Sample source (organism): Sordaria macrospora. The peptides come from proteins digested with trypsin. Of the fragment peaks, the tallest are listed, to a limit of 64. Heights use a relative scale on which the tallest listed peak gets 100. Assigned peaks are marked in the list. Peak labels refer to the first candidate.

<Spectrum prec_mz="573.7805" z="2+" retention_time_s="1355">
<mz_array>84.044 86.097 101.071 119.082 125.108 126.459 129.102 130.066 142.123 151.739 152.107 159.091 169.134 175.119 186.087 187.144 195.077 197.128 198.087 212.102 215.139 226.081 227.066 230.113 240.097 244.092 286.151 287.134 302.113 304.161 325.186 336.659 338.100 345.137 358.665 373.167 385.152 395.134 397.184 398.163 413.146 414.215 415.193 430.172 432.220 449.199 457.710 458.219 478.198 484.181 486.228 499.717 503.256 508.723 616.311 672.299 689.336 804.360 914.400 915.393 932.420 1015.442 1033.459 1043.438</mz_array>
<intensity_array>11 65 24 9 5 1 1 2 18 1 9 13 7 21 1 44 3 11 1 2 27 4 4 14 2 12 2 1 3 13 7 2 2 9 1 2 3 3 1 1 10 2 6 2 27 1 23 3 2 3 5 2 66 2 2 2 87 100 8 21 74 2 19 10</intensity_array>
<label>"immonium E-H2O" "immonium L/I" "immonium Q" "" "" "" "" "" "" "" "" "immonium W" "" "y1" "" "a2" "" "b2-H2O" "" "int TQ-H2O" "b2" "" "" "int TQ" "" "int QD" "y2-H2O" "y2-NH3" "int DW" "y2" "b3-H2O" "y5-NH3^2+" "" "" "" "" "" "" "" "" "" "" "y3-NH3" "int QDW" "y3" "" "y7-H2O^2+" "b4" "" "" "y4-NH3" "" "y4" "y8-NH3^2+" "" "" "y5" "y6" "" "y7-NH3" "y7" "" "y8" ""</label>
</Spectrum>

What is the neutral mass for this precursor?
1145.546 Da, found by subtracting 1.00728 from the m/z and multiplying the difference by 2.

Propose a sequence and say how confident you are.
LTQDWAQER
Estimated probability: 99%

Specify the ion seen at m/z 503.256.
The signal at m/z 503.256 is annotated y4: the last 4 residues (AQER), charge 1+.

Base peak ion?
You are looking at y6 at m/z 804.360, which corresponds to the last 6 residues (DWAQER), charge 1+.

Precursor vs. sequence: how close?
The theoretical m/z is 573.7805, which gives an error of -0.1 ppm.

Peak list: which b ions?
b2 and b4.